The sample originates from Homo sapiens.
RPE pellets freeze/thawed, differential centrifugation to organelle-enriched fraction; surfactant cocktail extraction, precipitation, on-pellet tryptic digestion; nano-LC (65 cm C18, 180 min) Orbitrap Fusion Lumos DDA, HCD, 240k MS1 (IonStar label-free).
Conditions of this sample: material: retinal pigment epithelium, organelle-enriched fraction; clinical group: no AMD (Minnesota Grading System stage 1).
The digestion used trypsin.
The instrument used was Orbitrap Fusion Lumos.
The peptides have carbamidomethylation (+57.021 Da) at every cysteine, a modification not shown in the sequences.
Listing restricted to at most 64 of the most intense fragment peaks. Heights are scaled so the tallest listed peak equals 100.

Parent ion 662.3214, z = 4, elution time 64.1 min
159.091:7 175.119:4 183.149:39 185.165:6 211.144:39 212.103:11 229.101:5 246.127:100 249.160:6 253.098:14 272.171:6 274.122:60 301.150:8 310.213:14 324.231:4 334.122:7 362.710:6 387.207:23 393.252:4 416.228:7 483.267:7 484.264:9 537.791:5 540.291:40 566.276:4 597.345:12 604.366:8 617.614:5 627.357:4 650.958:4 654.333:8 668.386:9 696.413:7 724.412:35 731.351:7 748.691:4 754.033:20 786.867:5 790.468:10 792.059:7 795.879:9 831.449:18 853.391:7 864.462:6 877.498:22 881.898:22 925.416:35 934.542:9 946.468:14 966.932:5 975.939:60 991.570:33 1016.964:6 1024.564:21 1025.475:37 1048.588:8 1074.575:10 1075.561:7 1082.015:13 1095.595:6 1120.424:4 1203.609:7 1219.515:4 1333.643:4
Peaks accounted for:
y1 175.119
y2 272.171
y4 483.267
y5 540.291
y6 668.386
y7 831.449
y7^2 416.228
y8 946.468
y9 1074.575
y9^2 537.791
y10 1203.609
y12^2 731.351
y13^2 795.879
y14^2 853.391
y15^2 881.898
y16^2 925.416
y17^2 975.939
y17^3 650.958
y18^2 1025.475
y19^2 1082.015
y20^3 754.033
b2 274.122
b3 387.207
b4 484.264
b5 597.345
b6 696.413
y13-H2O^2 786.867
y17-H2O^2 966.932
y18-NH3^2 1016.964
a2 246.127
internal LP-CO 183.149
internal LP 211.144
internal PN 212.103
internal PLV 310.213
internal ILP 324.231
Leading candidate: CILPLVTSGDEEEEKDYKGPNPR (prob. 0.99)
Modifications: only the fixed ones; Chemical formula: C113H180N30O41S; Calculated monoisotopic mass: 2645.2643 Da; Mass error: -2.9 ppm; Share of listed intensity explained: 71%; From protein: Endoplasmic reticulum lectin 1 (ERLEC1, Q96DZ1); Protein's organism: Homo sapiens
Further peaks fit a co-eluting peptide: ASAAFSSVGSVITK/2 at m/z 662.86, with b4 301.150, y6 604.366, y8 790.468, y9 877.498, y10 1024.564